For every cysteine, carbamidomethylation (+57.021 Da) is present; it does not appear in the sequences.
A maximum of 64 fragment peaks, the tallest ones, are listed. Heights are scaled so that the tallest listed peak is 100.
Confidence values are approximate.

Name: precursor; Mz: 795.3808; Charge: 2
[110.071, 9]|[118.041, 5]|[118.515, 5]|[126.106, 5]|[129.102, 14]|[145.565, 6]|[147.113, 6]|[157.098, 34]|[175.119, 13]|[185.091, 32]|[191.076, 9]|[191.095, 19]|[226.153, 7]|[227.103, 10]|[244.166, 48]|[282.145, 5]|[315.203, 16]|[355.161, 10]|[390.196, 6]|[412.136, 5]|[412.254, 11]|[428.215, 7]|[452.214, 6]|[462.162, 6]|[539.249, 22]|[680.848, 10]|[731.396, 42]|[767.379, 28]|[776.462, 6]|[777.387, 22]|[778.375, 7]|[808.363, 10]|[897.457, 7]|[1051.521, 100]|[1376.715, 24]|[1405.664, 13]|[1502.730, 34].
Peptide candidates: {"SPPEQPGGGQENPAPK": "99%"}
Mods: none
Calculated monoisotopic mass: 1588.7481 Da
Precursor error: -0.7 ppm
Explained intensity: 61%
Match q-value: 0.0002
Protein: Tox-PL domain-containing protein (SRIMR7_26315, A0ABY3Z793)
Residues: 1680-1695
Taxon: Streptomyces rimosus
Observed mass: 1588.747 Da
Ion assignments:
[110.071, 9] = unknown|[118.041, 5] = unknown|[118.515, 5] = unknown|[126.106, 5] = unknown|[129.102, 14] = y1-H2O|[145.565, 6] = unknown|[147.113, 6] = y1|[157.098, 34] = a2|[175.119, 13] = unknown|[185.091, 32] = b2|[191.076, 9] = unknown|[191.095, 19] = unknown|[226.153, 7] = y2-H2O|[227.103, 10] = internal PE|[244.166, 48] = y2|[282.145, 5] = b3|[315.203, 16] = y3|[355.161, 10] = internal PEQ|[390.196, 6] = unknown|[412.136, 5] = unknown|[412.254, 11] = y4|[428.215, 7] = unknown|[452.214, 6] = internal PPEQ|[462.162, 6] = unknown|[539.249, 22] = b5|[680.848, 10] = unknown|[731.396, 42] = unknown|[767.379, 28] = unknown|[776.462, 6] = unknown|[777.387, 22] = unknown|[778.375, 7] = unknown|[808.363, 10] = unknown|[897.457, 7] = y9|[1051.521, 100] = y11|[1376.715, 24] = unknown|[1405.664, 13] = y14|[1502.730, 34] = y15.

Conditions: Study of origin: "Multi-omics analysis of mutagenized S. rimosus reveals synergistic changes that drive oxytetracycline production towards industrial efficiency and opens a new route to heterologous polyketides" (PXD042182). The sample analysed here came from Streptomyces rimosus subsp. rimosus. The sample: material: cells. Digestion was done with trypsin. Mass spectrometer: Q Exactive HF. Fragment peaks have been charge-reduced to 1+ wherever their charge could be determined.